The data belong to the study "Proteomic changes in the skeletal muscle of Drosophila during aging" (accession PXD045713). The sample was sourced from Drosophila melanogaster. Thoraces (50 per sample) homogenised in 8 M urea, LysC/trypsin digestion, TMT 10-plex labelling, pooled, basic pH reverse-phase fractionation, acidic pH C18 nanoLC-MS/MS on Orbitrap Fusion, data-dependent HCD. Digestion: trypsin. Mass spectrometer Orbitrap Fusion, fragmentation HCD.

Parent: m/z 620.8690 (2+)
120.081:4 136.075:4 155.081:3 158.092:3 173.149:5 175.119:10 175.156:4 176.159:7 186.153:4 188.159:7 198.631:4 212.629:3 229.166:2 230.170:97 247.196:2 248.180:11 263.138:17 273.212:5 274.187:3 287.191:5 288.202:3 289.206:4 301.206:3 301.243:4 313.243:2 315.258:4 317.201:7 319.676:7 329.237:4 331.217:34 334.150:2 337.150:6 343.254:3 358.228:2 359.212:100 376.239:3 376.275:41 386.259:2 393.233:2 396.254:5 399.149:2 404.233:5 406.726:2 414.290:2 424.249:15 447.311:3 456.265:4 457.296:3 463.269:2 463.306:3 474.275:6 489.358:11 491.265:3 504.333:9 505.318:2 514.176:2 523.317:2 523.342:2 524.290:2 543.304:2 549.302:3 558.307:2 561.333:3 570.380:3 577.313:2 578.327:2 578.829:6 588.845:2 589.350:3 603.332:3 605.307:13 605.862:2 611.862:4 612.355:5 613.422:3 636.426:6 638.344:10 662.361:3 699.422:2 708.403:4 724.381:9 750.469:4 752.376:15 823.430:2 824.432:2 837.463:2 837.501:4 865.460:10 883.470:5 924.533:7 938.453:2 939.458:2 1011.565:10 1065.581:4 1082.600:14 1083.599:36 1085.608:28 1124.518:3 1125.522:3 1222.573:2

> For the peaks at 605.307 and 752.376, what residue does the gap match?
Gap of 147.069 observed, consistent with residue mass 147.068 for phenylalanine (F).

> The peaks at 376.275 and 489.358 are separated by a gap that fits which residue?
It works out to 113.083, which fits leucine or isoleucine (L/I) (residue mass 113.084).

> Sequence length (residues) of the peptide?
A total of 7 residues.

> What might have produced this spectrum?
[TMT6plex]-SSSNFLK[TMT6plex], 99%

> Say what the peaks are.
120.081 [F immonium]; 230.170 [whole tag]; 289.206 [a1]; 317.201 [b1]; 376.239 [a2]; 376.275 [y1]; 404.233 [b2]; 463.269 [a3]; 489.358 [y2]; 491.265 [b3]; 577.313 [a4]; 605.307 [b4]; 611.862 [precursor-18(2+)]; 612.355 [precursor-17(2+)]; 636.426 [y3]; 724.381 [a5]; 750.469 [y4]; 752.376 [b5]; 837.463 [a6]; 837.501 [y5]; 865.460 [b6]; 924.533 [y6]
Probable second peptide in the scan: [TMT6plex]-GHVDPGEDDFTTALR (3+, m/z 620.31): 175.119 [y1]; 288.202 [y2]; 424.249 [b2]; 523.317 [b3]; 561.333 [y5]; 638.344 [b4]; 708.403 [y6]; 823.430 [y7]; 938.453 [y8]; 1124.518 [y10]